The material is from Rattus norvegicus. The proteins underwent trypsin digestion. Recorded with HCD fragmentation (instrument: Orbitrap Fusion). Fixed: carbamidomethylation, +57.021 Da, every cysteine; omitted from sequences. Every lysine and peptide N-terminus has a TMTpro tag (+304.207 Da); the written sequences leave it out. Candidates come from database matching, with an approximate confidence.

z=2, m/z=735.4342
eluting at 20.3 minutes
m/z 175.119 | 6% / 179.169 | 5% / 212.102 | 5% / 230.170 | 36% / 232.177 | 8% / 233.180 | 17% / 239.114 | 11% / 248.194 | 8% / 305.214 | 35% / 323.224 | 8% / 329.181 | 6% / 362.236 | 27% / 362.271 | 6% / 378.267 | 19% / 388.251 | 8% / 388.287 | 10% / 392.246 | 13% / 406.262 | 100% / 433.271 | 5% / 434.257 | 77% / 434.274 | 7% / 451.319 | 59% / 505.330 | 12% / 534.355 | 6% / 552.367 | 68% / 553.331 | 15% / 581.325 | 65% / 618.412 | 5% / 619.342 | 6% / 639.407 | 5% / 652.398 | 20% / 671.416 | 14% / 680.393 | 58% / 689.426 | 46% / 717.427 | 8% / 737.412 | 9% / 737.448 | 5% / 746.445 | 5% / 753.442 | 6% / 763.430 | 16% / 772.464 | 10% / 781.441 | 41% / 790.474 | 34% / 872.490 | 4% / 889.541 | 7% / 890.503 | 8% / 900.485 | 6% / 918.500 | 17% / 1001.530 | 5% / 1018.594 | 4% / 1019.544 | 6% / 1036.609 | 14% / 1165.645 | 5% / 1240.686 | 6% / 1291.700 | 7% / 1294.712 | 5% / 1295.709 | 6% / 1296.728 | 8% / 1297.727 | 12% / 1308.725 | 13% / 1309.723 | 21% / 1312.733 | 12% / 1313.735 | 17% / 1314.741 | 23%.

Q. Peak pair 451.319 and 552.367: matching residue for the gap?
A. The gap is 101.048, which matches threonine (T), residue mass 101.048.

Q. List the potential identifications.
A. EFVTHTK 0.99

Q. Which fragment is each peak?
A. 451.32 is y1, 552.37 is y2, 689.43 is y3, 790.47 is y4, 889.54 is y5, 1036.61 is y6, 434.26 is b1, 581.33 is b2, 680.39 is b3, 781.44 is b4, 918.50 is b5, 1019.54 is b6, 534.36 is y2-H2O, 671.42 is y3-H2O, 772.46 is y4-H2O, 1018.59 is y6-H2O, 763.43 is b4-H2O, 900.49 is b5-H2O, 1001.53 is b6-H2O, 406.26 is a1, 553.33 is a2, 652.40 is a3, 753.44 is a4, 890.50 is a5, 239.11 is internal-TH, 305.21 is tag ion

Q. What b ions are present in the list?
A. b1, b2, b3, b4, b5 and b6.

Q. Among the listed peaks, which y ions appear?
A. y1, y2, y3, y4, y5 and y6.

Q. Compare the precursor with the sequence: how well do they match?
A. That is an error of +0.2 ppm, since the calculated m/z is 735.4340.

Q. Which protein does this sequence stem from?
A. Cytosol aminopeptidase (Lap3, Q68FS4), residues 470 to 476.